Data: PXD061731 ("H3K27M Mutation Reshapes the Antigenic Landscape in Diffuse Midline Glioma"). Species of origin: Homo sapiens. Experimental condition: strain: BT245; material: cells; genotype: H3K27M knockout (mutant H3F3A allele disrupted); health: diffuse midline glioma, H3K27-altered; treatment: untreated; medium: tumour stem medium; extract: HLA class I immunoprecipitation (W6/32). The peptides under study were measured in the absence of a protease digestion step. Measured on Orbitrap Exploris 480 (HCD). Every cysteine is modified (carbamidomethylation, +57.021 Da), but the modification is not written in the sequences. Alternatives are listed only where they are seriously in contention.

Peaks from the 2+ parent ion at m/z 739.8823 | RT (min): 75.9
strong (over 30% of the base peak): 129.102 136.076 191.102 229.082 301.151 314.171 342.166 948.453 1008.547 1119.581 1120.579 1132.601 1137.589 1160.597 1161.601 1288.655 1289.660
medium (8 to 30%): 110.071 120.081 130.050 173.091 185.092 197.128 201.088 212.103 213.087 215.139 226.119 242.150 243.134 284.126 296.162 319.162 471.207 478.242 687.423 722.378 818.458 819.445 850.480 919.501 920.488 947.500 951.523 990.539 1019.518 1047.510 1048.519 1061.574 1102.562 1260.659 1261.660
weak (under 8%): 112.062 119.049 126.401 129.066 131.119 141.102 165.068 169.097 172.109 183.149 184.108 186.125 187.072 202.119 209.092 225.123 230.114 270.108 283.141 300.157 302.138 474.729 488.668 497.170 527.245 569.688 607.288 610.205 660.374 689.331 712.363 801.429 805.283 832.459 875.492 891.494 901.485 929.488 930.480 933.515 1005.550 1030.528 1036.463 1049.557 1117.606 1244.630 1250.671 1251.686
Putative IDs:
  (+42.01)-GEIEGTYRVLQTA (99%)
PTMs: acetylation on the N-terminus
Calculated monoisotopic mass: 1477.7413 Da
Precursor mass error: +5.9 ppm
Intensity explained: 69%
Bonds covered: 10 of 12
From protein: FERM, ARHGEF and pleckstrin domain-containing protein 2 (FARP2, O94887)
Protein's organism: Homo sapiens
Neutral mass: 1477.750 Da
Order not shown by the fragments: G1-E2, T12-A13
Annotation: 191.102 (y2), 319.162 (y3), 687.423 (y6), 850.480 (y7), 951.523 (y8), 1008.547 (y9), 1137.589 (y10), 1250.671 (y11), 229.082 (b2), 342.166 (b3), 471.207 (b4), 948.453 (b8), 474.729 (b8++), 1047.510 (b9), 1160.597 (b10), 1288.655 (b11), 173.091 (y2-H2O), 301.151 (y3-H2O), 302.138 (y3-NH3), 832.459 (y7-H2O), 933.515 (y8-H2O), 990.539 (y9-H2O), 1119.581 (y10-H2O), 201.088 (a2), 314.171 (a3), 1019.518 (a9), 1132.601 (a10), 1260.659 (a11), 187.072 (int EG), 202.119 (int QT-CO), 212.103 (int QT-H2O), 215.139 (int EI-CO), 225.123 (int EI-H2O), 230.114 (int QT), 242.150 (int LQ), 243.134 (int EI), 300.157 (int IEG), 478.242 (int GTYR), 136.076 (imm(Y)), 1048.519 (b9 isotope), 1120.579 (y10-H2O isotope), 1161.601 (b10 isotope), 1261.660 (a11 isotope), 1289.660 (b11 isotope)